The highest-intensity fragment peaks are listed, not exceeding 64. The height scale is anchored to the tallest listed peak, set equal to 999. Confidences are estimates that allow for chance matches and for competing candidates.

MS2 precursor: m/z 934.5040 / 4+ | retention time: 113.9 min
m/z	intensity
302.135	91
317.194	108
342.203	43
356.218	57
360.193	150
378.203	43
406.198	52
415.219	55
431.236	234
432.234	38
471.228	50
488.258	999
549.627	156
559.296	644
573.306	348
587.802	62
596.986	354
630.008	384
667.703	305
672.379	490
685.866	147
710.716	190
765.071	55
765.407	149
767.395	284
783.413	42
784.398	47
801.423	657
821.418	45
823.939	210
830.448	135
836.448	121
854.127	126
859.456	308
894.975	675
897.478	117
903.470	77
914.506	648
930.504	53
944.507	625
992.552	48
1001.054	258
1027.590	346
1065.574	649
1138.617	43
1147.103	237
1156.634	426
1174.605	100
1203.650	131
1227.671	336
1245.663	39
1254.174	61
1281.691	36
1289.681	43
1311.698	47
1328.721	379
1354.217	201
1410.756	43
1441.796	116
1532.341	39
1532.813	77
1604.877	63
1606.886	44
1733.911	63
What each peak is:
y_3	317.194
y_4	431.236
y_5	488.258
y_6	559.296
y_7	672.379
y_8	801.423
y_9	914.506
y_10	1027.590
y_11	1156.634
y_12	1227.671
y_13	1328.721
y_14	1441.796
y_15	1604.877
y_16	1733.911
b_12	1174.605
b_12(2+)	587.802
b_14(2+)	685.866
b_15(2+)	767.395
b_16(2+)	823.939
b_16(3+)	549.627
b_17(2+)	859.456
b_17(3+)	573.306
b_18(2+)	894.975
b_18(3+)	596.986
b_19(2+)	944.507
b_19(3+)	630.008
b_20(2+)	1001.054
b_20(3+)	667.703
b_21(2+)	1065.574
b_21(3+)	710.716
b_22(2+)	1147.103
b_22(3+)	765.071
b_23(2+)	1203.650
b_24(2+)	1254.174
b_24(3+)	836.448
b_25(2+)	1289.681
b_26(2+)	1354.217
b_27(2+)	1410.756
y_5-NH3	471.228
y_8-H2O	783.413
y_8-NH3	784.398
y_9-NH3	897.478
y_11-H2O	1138.617
y_13-NH3	1311.698
b_24-NH3(2+)	1245.663
internal TAE	302.135
internal VLE	342.203
internal EIL	356.218
internal PVY	360.193
internal YLT	378.203
internal LEY	406.198
internal LTAE	415.219
b_22(3+)+i	765.407
Best match: KGNYAERVGAGAPVYLAAVLEYLTAEILELAGNAAR with an M+1 precursor (confidence 0.90)
Formula: C168H269N45O51
Calculated mass: 3732.9839 Da
Bonds covered: 21 of 35
Precursor neutral mass: 3733.987 Da (M+1 peak)

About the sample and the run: The sample is from Homo sapiens. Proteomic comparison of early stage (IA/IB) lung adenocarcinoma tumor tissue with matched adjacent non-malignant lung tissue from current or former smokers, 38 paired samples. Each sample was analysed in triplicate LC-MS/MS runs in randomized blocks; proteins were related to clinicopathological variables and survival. Sample details: material: lung tissue; clinical group: adjacent non-malignant lung tissue; method: nanoLC-MS/MS, Q Exactive Plus, data-dependent, label-free. Enzyme used for proteolysis: trypsin. These are HCD spectra.